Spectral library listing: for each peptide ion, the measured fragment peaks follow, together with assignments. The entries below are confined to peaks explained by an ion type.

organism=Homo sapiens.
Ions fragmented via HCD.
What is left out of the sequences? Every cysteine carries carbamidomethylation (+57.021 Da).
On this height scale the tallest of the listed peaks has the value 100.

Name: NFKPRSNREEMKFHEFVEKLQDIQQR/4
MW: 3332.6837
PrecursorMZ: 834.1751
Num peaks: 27
110.073 4 immonium H
120.082 2 immonium F
175.120 4 y1
257.142 6 int FH-CO
267.110 2 int HE
277.120 3 int EF
285.137 35 int FH
303.180 2 y2
376.189 2 int EFV
414.179 12 int FHE
431.239 5 y3
514.802 4 y8++
544.324 10 y4
557.299 25 y13+++
561.252 2 int FHEF
579.322 5 y9++
606.321 100 y14+++
628.857 5 y10++
659.352 11 y5
702.392 13 y11++
766.913 36 y12++
770.392 3 y6-NH3
787.413 16 y6
900.495 9 y7
908.981 6 y14++
1028.595 2 y8
1157.644 3 y9
Conf.: 90%

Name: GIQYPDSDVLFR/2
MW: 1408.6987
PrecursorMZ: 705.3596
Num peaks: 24
120.081 2 immonium F
136.076 5 immonium Y
143.119 47 a2
171.114 36 b2
175.120 9 y1
213.088 2 int PD
264.135 11 int QY-CO
271.178 3 a3
281.162 2 b3-H2O
292.131 7 int QY
299.172 47 b3
322.189 2 y2
417.216 2 y7-H2O++
434.239 2 a4
435.274 2 y3
462.236 8 b4
474.746 10 y8++
534.341 28 y4
649.373 3 y5
736.401 41 y6
851.429 16 y7
948.483 100 y8
1111.539 26 y9
1222.582 3 y10-NH3
Conf.: 99%